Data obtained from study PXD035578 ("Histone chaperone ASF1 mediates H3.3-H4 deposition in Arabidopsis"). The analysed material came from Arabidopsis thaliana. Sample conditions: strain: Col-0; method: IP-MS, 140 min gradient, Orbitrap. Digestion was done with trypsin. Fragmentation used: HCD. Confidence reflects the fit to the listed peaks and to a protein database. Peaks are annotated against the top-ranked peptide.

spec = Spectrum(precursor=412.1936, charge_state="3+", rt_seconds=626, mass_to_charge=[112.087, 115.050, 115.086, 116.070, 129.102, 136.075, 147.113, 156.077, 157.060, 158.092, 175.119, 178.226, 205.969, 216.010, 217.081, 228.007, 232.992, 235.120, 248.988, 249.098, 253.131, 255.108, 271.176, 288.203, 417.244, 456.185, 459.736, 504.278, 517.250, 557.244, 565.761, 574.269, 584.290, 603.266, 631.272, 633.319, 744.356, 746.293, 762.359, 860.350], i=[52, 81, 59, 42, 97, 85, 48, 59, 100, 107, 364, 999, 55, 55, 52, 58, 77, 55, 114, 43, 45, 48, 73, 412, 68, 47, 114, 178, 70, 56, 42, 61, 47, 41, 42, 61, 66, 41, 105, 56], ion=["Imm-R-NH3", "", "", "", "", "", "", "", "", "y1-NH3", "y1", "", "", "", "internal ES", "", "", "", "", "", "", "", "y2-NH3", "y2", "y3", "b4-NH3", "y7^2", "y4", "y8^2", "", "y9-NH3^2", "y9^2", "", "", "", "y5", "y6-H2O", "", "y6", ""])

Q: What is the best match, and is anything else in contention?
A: SNDREESELR
Certainty: 0.99
Other contenders: none

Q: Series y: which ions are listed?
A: y1, y2, y3, y4, y5, y6, y7, y8 and y9.

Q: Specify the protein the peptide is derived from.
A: Pescadillo homolog (PES, Q9LYK7), residues 288 to 297 (other genes whose proteins hold it: 2).

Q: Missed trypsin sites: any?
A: It contains 1, located after R4.